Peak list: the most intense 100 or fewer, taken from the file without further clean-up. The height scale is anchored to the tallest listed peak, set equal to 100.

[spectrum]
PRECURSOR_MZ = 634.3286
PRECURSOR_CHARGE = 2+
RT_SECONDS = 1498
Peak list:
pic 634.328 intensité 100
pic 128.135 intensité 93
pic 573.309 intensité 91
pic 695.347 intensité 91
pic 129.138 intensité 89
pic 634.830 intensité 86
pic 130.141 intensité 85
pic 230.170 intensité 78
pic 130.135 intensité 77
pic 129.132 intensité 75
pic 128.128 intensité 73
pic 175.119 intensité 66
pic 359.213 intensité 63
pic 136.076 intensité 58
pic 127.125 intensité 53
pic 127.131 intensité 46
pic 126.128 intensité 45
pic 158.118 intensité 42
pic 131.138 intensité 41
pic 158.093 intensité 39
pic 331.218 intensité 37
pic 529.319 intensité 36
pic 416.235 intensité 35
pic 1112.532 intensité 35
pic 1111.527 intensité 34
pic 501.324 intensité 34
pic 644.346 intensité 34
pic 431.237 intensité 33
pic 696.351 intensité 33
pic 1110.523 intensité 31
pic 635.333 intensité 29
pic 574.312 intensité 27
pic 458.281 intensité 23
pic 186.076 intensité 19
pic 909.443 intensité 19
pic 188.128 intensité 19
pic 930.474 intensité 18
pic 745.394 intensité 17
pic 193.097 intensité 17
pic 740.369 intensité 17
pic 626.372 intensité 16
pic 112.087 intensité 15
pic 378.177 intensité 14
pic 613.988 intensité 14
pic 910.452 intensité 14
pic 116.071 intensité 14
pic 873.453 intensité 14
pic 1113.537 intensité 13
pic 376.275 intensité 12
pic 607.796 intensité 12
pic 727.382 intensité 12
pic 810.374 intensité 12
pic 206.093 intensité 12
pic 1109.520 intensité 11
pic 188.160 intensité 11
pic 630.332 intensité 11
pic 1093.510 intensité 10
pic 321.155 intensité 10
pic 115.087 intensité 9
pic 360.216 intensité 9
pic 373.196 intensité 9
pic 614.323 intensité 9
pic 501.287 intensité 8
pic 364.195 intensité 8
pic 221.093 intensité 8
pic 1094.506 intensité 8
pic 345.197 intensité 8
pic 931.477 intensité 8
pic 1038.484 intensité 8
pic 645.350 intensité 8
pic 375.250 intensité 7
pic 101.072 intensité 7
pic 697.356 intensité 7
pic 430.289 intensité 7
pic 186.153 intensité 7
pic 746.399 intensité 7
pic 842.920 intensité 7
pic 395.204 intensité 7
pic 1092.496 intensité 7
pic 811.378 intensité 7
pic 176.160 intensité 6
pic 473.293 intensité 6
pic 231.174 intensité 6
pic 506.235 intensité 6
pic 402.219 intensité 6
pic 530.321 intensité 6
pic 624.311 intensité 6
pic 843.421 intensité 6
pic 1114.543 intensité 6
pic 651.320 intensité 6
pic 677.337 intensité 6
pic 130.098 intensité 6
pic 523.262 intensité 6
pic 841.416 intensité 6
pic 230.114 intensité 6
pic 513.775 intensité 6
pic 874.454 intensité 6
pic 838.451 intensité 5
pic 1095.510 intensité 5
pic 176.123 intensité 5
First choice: [+229.1629]-EVDATQGYR, very strong
Elemental formula: C51[13C]4H87N14[15N]O19
Error: +1.5 ppm
Cleavages seen: 8 of 8
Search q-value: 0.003
Protein: Glycogen [starch] synthase, muscle (Gys1, Q9Z1E4)
Location: 627-635
Order not fixed by the main ion series: none
Fragment ions: 101.07 [Imm-Q] | 112.09 [Imm-R-NH3] | 126.13 [reporter ion] | 127.13 [reporter ion] | 127.13 [reporter ion] | 128.13 [reporter ion] | 128.14 [reporter ion] | 129.13 [reporter ion] | 129.14 [reporter ion] | 130.14 [reporter ion] | 130.14 [reporter ion] | 131.14 [reporter ion] | 136.08 [Imm-Y] | 158.09 [y1-NH3] | 175.12 [y1] | 176.12 [y1 iso1] | 193.10 [internal-GY-CO] | 221.09 [internal-GY] | 230.11 [internal-TQ] | 230.17 [tag ion] | 231.17 [tag ion iso1] | 321.16 [y2-NH3] | 331.22 [a1] | 359.21 [b1] | 360.22 [b1 iso1] | 378.18 [y3-NH3] | 395.20 [y3] | 430.29 [a2] | 458.28 [b2] | 506.24 [y4-NH3] | 523.26 [y4] | 573.31 [b3] | 574.31 [b3 iso1] | 624.31 [y5] | 634.33 [parent++] | 634.83 [parent++ iso1] | 635.33 [parent++ iso2] | 644.35 [b4] | 645.35 [b4 iso1] | 677.34 [y6-H2O] | 695.35 [y6] | 696.35 [y6 iso1] | 697.36 [y6 iso2] | 727.38 [b5-H2O] | 745.39 [b5] | 746.40 [b5 iso1] | 810.37 [y7] | 811.38 [y7 iso1] | 873.45 [b6] | 874.45 [b6 iso1] | 909.44 [y8] | 910.45 [y8 iso1] | 930.47 [b7] | 931.48 [b7 iso1]

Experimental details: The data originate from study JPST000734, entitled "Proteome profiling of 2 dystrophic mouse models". Sample species: Mus musculus. Recorded for this sample: strain: C57BL/6 background; material: tibialis anterior muscle; health: mixed: healthy and Duchenne muscular dystrophy models; time: 16 weeks of age; multiplexed genotypes: wild type, mdx, mdx52 (3 mice each); fraction: IEF fraction 30. Digestion enzyme: trypsin. Peptides were fragmented with HCD and the spectra were recorded on Q Exactive.